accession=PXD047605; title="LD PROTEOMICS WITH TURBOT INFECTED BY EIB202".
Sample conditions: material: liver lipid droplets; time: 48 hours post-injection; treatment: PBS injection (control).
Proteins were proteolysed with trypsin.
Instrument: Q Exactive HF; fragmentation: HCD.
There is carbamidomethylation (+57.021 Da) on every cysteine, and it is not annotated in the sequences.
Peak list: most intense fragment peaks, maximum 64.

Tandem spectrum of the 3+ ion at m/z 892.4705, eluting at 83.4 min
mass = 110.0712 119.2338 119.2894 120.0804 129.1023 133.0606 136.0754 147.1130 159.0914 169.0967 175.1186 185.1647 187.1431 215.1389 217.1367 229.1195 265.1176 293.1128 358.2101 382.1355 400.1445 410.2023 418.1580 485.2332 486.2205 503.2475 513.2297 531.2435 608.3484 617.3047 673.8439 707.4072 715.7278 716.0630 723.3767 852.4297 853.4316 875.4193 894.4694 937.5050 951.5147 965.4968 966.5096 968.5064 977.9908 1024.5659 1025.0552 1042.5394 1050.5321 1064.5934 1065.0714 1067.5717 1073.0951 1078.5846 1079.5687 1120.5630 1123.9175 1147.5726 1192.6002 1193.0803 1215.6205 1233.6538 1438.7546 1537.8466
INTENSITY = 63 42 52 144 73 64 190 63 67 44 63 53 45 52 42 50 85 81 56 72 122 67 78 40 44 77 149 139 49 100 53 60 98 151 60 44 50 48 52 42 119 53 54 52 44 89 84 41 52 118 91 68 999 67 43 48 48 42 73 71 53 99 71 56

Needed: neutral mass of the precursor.
2674.390 Da, calculated as (m/z − 1.00728) × 3.

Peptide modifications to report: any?
Negative.

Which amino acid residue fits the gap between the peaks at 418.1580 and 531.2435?
The spacing comes out at 113.0855. That corresponds to leucine or isoleucine (L/I), residue mass 113.0841.

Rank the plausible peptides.
* GSGTDIPPQATLVFNVLLEDIHNPK, 99%

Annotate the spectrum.
imm H = 110.07, imm F = 120.08, y(1)-H2O+ = 129.10, y(1)+ = 147.11, internal TL-CO = 187.14, internal TL = 215.14, internal DI = 229.12, y(3)+ = 358.21, b(5)-H2O+ = 400.14, b(5)+ = 418.16, a(6)+ = 503.25, b(6)-H2O+ = 513.23, b(6)+ = 531.24, y(5)+ = 608.35, y(6)+ = 723.38, y(7)+ = 852.43, y(8)+ = 965.50, y(18)++ = 1024.57, y(19)-NH3++ = 1064.59, y(19)++ = 1073.10, y(9)+ = 1078.58, b(12)-H2O+ = 1120.56, y(12)+ = 1438.75, y(13)+ = 1537.85

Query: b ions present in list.
b5 and b6.